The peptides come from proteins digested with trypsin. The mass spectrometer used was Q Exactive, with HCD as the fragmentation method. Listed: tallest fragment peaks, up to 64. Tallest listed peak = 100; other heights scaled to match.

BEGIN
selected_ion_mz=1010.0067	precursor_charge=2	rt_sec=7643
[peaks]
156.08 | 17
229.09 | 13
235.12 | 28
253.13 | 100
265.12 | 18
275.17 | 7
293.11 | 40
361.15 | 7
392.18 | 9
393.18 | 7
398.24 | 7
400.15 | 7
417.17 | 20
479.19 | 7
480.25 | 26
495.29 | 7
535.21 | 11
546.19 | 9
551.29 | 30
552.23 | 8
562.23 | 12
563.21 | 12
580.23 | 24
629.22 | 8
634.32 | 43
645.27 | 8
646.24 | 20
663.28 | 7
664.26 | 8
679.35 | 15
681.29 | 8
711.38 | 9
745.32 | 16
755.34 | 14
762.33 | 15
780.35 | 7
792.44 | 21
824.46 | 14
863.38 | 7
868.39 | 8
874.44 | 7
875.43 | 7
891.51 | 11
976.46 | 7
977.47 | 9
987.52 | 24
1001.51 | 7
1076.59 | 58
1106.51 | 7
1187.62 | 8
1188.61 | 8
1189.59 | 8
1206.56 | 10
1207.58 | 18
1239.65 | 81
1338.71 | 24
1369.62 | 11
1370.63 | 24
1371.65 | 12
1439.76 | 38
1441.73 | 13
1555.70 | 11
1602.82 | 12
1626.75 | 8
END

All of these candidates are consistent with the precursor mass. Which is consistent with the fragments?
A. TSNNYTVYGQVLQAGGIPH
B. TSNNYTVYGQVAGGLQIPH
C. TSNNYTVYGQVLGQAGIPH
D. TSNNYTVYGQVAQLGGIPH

Option A.

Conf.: highly likely
Assignments: 156.08: y1 +H, 253.13: y2 +P, 480.25: y5 +GGI, 551.29: y6 +A, 679.35: y7 +Q, 792.44: y8 +L, 891.51: y9 +V, 1076.59: y11 +GQ, 1239.65: y12 +Y, 1338.71: y13 +V, 1439.76: y14 +T, 1602.82: y15 +Y, 417.17: b4, 580.23: b5 +Y, 681.29: b6 +T, 780.35: b7 +V, 235.12: y2-18, 711.38: y14-18(2+), 400.15: b4-17, 563.21: b5-17, 663.28: b6-18, 664.26: b6-17, 762.33: b7-18, 229.09: int. NN, 265.12: int. YT, 398.24: int. GQVL, 479.19: int. SNNY